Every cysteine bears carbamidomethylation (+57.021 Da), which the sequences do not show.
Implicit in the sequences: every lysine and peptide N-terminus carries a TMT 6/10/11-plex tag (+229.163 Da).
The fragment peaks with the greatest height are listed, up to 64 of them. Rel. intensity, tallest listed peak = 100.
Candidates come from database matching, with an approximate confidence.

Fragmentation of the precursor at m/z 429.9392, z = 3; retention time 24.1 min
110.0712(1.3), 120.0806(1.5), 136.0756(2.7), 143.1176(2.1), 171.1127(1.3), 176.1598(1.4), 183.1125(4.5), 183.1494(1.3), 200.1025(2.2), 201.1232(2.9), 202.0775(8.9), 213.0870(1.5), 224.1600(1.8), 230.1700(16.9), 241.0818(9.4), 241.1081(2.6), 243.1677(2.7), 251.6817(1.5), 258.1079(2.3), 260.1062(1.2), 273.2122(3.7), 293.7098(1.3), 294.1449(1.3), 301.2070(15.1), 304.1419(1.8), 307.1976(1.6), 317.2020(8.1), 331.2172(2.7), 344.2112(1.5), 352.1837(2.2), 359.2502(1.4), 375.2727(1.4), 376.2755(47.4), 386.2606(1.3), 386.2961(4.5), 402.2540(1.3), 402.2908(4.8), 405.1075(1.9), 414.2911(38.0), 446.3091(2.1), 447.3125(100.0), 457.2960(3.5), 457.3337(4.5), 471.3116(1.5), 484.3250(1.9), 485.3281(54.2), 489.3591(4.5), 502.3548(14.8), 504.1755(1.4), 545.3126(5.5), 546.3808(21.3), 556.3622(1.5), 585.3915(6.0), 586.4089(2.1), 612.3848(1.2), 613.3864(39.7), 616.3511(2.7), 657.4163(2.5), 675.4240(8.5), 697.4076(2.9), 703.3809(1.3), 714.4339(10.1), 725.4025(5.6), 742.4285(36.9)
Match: ALAQEVAK
Reliability: 99%
Monoisotopic mass: 1286.7964 Da
Bond coverage: 7 of 7
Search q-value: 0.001
Neutral mass: 1286.796 Da
Explained peaks: [(143.1176, "internal-VA-CO"), (171.1127, "internal-VA"), (200.1025, "internal-AQ"), (224.1600, "y2++"), (230.1700, "intact tag"), (258.1079, "internal-QE"), (273.2122, "a1+"), (301.2070, "b1+"), (359.2502, "y1-NH3+"), (376.2755, "y1+"), (386.2961, "a2+"), (414.2911, "b2+"), (447.3125, "y2+"), (457.3337, "a3+"), (485.3281, "b3+"), (546.3808, "y3+"), (585.3915, "a4+"), (613.3864, "b4+"), (657.4163, "y4-H2O+"), (675.4240, "y4+"), (714.4339, "a5+"), (725.4025, "b5-NH3+"), (742.4285, "b5+")]

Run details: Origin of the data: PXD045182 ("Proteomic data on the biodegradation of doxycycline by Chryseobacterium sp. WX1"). Sampled organism(s): Chryseobacterium sp. P567. Proteins were cut into peptides with trypsin. Instrument and fragmentation method: Orbitrap Exploris 480, HCD.